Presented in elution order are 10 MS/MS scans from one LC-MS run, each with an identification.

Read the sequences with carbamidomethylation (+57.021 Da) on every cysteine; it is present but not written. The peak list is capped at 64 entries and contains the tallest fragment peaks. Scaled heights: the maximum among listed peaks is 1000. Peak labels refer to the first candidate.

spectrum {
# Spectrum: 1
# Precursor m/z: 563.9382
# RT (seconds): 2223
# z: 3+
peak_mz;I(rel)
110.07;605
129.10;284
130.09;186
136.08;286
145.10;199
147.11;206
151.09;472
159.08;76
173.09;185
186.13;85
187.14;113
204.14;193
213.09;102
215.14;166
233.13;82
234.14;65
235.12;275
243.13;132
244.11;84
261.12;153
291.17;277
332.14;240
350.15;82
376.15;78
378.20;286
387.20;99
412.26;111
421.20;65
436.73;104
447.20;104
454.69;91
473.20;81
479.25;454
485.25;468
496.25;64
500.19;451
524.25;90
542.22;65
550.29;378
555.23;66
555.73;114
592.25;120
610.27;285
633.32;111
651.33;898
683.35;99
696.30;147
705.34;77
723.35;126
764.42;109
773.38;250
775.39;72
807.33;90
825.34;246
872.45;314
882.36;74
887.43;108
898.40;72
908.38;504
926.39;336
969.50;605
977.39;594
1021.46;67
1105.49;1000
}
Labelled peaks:
147.11 y1 +K
204.14 y2 +G
291.17 y3 +S
378.20 y4 +S
479.25 y5 +T
550.29 y6 +A
651.33 y7 +T
764.42 y8 +I
159.08 b2 +TG
524.25 b5 +LDH
696.30 b7 +GD
825.34 b8 +E
926.39 b9 +T
129.10 y1-H2O
130.09 y1-NH3
186.13 y2-H2O
633.32 y7-H2O
807.33 b8-H2O
908.38 b9-H2O
454.69 b9-H2O^2
1021.46 b10-H2O
496.25 a5
110.07 immonium H
Candidate peptides:
  TGLDHGDETITATSSGK, 99%
Calculated monoisotopic mass: 1688.7853 Da | Explained intensity: 41% | From protein: Emp24p (EMP24, Q59V63) | Taxon: Candida albicans | Precursor neutral mass: 1688.793 Da

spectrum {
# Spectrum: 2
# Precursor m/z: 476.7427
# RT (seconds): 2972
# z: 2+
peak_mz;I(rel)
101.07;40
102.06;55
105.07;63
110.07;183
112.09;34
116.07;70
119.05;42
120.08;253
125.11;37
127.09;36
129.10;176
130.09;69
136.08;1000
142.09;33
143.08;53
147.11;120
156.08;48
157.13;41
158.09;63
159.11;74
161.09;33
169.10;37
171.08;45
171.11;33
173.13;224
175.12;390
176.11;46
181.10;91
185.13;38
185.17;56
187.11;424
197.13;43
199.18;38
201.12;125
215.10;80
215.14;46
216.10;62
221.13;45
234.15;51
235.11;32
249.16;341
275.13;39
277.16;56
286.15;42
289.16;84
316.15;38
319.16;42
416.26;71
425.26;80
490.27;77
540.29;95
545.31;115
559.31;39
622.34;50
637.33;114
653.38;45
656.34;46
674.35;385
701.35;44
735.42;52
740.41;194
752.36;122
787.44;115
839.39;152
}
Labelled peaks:
175.12 y1 +R
490.27 y4 +TVD
637.33 y5 +F
752.36 y6 +D
839.39 y7 +S
201.12 b2 +LS
316.15 b3 +D
158.09 y1-NH3
173.13 a2
112.09 immonium R-NH3
120.08 immonium F
Candidate peptides:
  LSDFTVDR, 99%
Calculated monoisotopic mass: 951.4662 Da | Explained intensity: 23% | From protein: Cytochrome c oxidase assembly protein COX20, mitochondrial (CAALFM_C702480WA, Q5AH72) | Taxon: Candida albicans | Precursor neutral mass: 951.471 Da

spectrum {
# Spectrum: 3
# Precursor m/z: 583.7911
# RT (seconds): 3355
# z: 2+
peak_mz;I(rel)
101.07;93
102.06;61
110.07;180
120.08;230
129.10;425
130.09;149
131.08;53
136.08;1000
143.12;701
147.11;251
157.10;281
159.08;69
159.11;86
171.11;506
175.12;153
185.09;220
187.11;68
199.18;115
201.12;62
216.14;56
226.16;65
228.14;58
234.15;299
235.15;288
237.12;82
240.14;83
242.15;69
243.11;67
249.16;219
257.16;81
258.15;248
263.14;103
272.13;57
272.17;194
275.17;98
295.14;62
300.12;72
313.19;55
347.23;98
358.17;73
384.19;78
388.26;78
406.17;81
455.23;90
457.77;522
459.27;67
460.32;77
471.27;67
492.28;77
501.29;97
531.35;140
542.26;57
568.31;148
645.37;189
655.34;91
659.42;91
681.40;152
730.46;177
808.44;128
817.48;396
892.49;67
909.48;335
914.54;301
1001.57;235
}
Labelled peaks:
147.11 y1 +K
275.17 y2 +Q
388.26 y3 +I
129.10 y1-H2O
130.09 y1-NH3
257.16 y2-H2O
258.15 y2-NH3
101.07 immonium Q
102.06 immonium E
136.08 immonium Y
Candidate peptides:
  GSNYDELIQK, 90%
Calculated monoisotopic mass: 1165.5615 Da | Explained intensity: 23% | From protein: F-actin-capping protein subunit alpha (CAP01, Q5A893) | Taxon: Candida albicans | Precursor neutral mass: 1165.568 Da

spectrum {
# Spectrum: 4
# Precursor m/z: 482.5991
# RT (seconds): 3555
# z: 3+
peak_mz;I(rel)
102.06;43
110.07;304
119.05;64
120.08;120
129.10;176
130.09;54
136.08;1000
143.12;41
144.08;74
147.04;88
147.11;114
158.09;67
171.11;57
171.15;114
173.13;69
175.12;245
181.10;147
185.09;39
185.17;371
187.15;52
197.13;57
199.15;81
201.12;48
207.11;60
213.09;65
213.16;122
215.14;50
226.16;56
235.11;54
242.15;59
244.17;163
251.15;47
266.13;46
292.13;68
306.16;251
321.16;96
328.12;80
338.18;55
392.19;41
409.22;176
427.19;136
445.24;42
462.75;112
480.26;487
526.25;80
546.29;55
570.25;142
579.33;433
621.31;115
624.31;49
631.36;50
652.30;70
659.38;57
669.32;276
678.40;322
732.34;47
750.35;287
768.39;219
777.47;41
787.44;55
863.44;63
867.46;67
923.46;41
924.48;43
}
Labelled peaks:
175.12 y1 +R
338.18 y2 +Y
409.22 y3 +A
480.26 y4 +A
579.33 y5 +V
678.40 y6 +V
777.47 y7 +V
570.25 b5
669.32 b6 +V
768.39 b7 +V
867.46 b8 +V
158.09 y1-NH3
321.16 y2-NH3
392.19 y3-NH3
652.30 b6-NH3
546.29 b11-NH3^2
143.12 VA-CO internal
171.11 VA internal
171.15 VV-CO internal
185.09 PD-CO internal
199.15 VV internal
207.11 AY-CO internal
213.09 PD internal
235.11 AY internal
242.15 VAA internal
328.12 PDD internal
427.19 PDDV internal
526.25 PDDVV internal
136.08 immonium Y
Candidate peptides:
  KNPDDVVVVAAYR, 99%
Calculated monoisotopic mass: 1444.7674 Da | Explained intensity: 57% | From protein: acetyl-CoA C-acyltransferase (FOX3, Q5AJ90) | Taxon: Candida albicans | Precursor neutral mass: 1444.775 Da

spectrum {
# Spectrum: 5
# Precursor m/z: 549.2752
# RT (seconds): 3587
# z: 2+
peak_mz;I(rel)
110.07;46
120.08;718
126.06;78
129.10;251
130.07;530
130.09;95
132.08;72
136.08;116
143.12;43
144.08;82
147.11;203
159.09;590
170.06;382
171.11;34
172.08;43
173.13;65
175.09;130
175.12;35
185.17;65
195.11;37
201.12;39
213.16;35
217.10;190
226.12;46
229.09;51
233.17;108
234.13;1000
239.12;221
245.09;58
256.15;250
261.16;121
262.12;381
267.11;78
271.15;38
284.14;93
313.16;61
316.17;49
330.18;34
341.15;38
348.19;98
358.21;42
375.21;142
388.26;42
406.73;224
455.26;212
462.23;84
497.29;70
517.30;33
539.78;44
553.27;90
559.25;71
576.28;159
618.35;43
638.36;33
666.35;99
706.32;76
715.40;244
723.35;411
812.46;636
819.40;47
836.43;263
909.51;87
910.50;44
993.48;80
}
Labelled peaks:
147.11 y1 +K
261.16 y2 +N
348.19 y3 +S
462.23 y4 +N
576.28 y5 +N
723.35 y6 +F
836.43 y7 +I
262.12 b2 +NF
375.21 b3 +I
129.10 y1-H2O
130.09 y1-NH3
330.18 y3-H2O
559.25 y5-NH3
706.32 y6-NH3
819.40 y7-NH3
245.09 b2-NH3
234.13 a2
229.09 NN internal
120.08 immonium F
Candidate peptides:
  NFIFNNSNK, 99%
Calculated monoisotopic mass: 1096.5302 Da | Explained intensity: 43% | From protein: Aspartate transaminase (AAT1, A0A1D8PHC9) | Taxon: Candida albicans | Precursor neutral mass: 1096.536 Da
Probably co-isolated: WPPPTEGAIK, charge 2, m/z 548.30; its peaks: b2 284.14, y4 388.26, y5 517.30, y6 618.35, y7 715.40, y8 812.46, y9 909.51

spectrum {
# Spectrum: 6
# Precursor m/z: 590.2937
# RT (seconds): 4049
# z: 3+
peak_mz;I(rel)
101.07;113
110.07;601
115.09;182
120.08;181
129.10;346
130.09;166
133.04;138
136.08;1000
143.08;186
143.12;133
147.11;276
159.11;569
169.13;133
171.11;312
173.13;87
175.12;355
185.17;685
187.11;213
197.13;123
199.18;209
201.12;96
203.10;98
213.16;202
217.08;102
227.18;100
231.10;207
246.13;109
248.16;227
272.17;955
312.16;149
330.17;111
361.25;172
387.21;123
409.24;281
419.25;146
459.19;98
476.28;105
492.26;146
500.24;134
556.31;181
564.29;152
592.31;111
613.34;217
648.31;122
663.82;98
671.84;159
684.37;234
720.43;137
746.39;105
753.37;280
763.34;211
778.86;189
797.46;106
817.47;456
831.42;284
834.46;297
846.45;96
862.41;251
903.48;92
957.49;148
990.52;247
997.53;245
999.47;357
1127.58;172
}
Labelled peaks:
175.12 y1 +R
419.25 y3 +LM
648.31 y5 +ND
763.34 y6 +D
862.41 y7 +V
999.47 y8 +H
500.24 y8^2
663.82 y11^2 +NNV
778.86 y13^2 +TE
213.16 b2 +VL
185.17 a2
459.19 TENN internal
110.07 immonium H
Candidate peptides:
  VLTENNVHVDNDLMR, 99%
Calculated monoisotopic mass: 1767.8574 Da | Explained intensity: 24% | From protein: ATPase expression protein 1 (AEP1, A0A1D8PPI1) | Taxon: Candida albicans | Precursor neutral mass: 1767.859 Da

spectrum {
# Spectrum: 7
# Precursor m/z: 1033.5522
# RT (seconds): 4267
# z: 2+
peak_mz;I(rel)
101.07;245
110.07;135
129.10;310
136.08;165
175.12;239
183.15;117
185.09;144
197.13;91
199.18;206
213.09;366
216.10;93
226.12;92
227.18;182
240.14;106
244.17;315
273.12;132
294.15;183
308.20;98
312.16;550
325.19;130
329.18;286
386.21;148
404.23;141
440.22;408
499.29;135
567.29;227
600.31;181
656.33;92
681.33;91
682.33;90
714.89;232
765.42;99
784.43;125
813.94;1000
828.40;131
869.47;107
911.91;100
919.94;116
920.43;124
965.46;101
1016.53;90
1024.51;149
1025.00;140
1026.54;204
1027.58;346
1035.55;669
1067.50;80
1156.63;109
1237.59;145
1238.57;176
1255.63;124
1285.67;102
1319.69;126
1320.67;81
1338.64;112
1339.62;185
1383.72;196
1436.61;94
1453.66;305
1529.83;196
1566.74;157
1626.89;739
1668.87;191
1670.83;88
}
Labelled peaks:
244.17 y2 +PK
1027.58 y9
1156.63 y10 +E
1319.69 y11 +Y
1529.83 y13 +PI
765.42 y13^2
1626.89 y14 +P
813.94 y14^2
213.09 b2 +DP
312.16 b3 +V
440.22 b4 +Q
129.10 y1-H2O
869.47 y15-NH3^2
294.15 b3-H2O
185.09 a2
308.20 PPI internal
325.19 PVQ internal
600.31 PPIYE internal
656.33 PQTSIE internal
101.07 immonium Q
136.08 immonium Y
Candidate peptides:
  DPVQPPIYEPQTSIEKPK, 90%
Calculated monoisotopic mass: 2065.0732 Da | Explained intensity: 47% | From protein: Mdg1p (MDG1, A0A1D8PFV7) | Taxon: Candida albicans | Precursor neutral mass: 2065.090 Da

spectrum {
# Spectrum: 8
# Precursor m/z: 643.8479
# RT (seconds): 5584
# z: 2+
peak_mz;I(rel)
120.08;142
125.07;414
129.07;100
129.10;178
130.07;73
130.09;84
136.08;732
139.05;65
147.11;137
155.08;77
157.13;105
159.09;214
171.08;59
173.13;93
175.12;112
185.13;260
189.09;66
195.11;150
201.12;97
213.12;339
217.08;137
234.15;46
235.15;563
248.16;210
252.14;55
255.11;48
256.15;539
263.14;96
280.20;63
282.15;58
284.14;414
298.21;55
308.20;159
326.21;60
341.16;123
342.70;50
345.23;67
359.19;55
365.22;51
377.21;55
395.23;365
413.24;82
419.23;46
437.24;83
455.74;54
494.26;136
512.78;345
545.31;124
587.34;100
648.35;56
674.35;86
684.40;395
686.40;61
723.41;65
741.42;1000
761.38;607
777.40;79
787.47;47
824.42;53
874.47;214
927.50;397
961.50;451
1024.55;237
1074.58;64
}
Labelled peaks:
147.11 y1 +K
248.16 y2 +T
377.21 y3 +E
587.34 y5 +PL
684.40 y6 +P
342.70 y6^2
741.42 y7 +G
927.50 y8 +W
1024.55 y9 +P
512.78 y9^2
263.14 b2 +YV
129.10 y1-H2O
130.09 y1-NH3
359.19 y3-H2O
723.41 y7-H2O
455.74 y8-NH3^2
235.15 a2
155.08 GP internal
195.11 PP internal
252.14 GPP internal
256.15 PW-CO internal
284.14 PW internal
308.20 PPL internal
341.16 PWG internal
365.22 GPPL internal
437.24 PPLE internal
648.35 PWGPPL internal
136.08 immonium Y
159.09 immonium W
Candidate peptides:
  YVPWGPPLETK, 99%
Calculated monoisotopic mass: 1285.6707 Da | Explained intensity: 58% | From protein: Proline dehydrogenase (PUT1, A0A1D8PNH4) | Taxon: Candida albicans | Precursor neutral mass: 1285.681 Da

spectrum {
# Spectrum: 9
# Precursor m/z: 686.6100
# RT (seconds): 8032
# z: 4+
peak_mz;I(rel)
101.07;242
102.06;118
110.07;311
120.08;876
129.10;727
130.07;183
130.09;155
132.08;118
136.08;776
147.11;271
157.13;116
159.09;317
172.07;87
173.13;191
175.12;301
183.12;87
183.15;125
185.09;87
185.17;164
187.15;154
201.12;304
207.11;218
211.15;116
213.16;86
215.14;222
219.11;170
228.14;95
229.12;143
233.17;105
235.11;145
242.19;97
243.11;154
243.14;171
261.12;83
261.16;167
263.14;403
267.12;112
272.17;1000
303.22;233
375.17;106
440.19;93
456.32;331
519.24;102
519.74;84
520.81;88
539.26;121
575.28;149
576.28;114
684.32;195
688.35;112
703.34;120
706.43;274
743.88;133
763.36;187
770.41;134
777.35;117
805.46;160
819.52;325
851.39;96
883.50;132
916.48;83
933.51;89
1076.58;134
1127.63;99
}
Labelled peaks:
175.12 y1 +R
272.17 y2 +P
575.28 y5 +STD
703.34 y6 +Q
242.19 b2 +KI
743.88 b12^2
101.07 immonium Q
120.08 immonium F
159.09 immonium W
Candidate peptides:
  KIPDKDNIWNFDLITNLQSTDPR, 90%
Calculated monoisotopic mass: 2742.3977 Da | Explained intensity: 25% | From protein: Dolichyl-phosphate-mannose--protein mannosyltransferase 4 (PMT4, Q59X23) | Taxon: Candida albicans | Precursor neutral mass: 2742.411 Da

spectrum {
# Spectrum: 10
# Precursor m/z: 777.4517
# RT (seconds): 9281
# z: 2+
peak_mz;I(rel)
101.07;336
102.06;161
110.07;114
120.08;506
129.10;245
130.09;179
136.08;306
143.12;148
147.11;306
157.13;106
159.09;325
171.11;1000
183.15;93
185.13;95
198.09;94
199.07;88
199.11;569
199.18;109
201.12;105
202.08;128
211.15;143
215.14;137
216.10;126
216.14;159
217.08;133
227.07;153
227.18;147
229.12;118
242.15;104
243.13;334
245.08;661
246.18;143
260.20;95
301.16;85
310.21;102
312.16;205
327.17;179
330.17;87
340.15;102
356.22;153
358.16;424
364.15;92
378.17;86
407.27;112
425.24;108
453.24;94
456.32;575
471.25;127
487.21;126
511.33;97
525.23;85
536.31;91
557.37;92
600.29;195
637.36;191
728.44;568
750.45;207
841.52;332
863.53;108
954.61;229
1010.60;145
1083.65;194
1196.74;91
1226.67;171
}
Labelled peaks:
147.11 y1 +K
246.18 y2 +V
456.32 y4 +PL
557.37 y5 +T
728.44 y7 +GN
841.52 y8 +I
954.61 y9 +L
1083.65 y10 +E
1196.74 y11 +L
245.08 b2 +ED
358.16 b3 +I
471.25 b4 +L
600.29 b5 +E
129.10 y1-H2O
130.09 y1-NH3
227.07 b2-H2O
340.15 b3-H2O
453.24 b4-H2O
102.06 a1
217.08 a2
330.17 a3
310.21 PLV internal
356.22 ILE internal
Candidate peptides:
  EDILELIGNTPLVK, 90%
Calculated monoisotopic mass: 1552.8712 Da | Explained intensity: 41% | From protein: Cystathionine beta-synthase (CYS4, Q59T95) | Taxon: Candida albicans | Precursor neutral mass: 1552.889 Da

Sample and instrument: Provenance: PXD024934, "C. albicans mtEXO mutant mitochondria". Sample: Candida albicans. The sample: material: isolated mitochondria; extract: FASP trypsin digest. For digestion, trypsin was used. How were the spectra acquired? On LTQ Orbitrap Elite, using HCD.